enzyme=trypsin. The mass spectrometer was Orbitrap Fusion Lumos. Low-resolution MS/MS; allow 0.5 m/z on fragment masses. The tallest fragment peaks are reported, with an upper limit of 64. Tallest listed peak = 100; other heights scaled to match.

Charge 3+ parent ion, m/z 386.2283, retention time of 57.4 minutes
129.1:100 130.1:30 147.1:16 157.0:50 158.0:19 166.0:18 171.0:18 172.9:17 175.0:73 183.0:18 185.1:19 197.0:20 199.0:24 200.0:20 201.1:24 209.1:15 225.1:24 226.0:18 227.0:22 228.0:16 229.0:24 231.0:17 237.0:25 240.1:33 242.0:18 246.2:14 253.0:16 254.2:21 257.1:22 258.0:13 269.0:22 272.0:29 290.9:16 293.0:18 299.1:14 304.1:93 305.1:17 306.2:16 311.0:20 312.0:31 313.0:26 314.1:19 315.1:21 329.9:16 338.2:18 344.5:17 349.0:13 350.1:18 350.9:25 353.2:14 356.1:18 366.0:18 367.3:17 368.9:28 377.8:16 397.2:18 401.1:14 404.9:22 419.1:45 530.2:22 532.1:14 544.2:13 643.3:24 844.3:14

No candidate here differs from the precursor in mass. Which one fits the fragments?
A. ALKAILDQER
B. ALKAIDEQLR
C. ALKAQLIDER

Option C: ALKAQLIDER. Looking at matched b and y ions, we get 7 for A, 7 for B and 9 for C.

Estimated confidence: very strong, 99%
Fragment assignments:
304.1  y2
175.0  y1
419.1  y3
185.1  b2
401.1  y3-H2O
844.3  y7
532.1  y4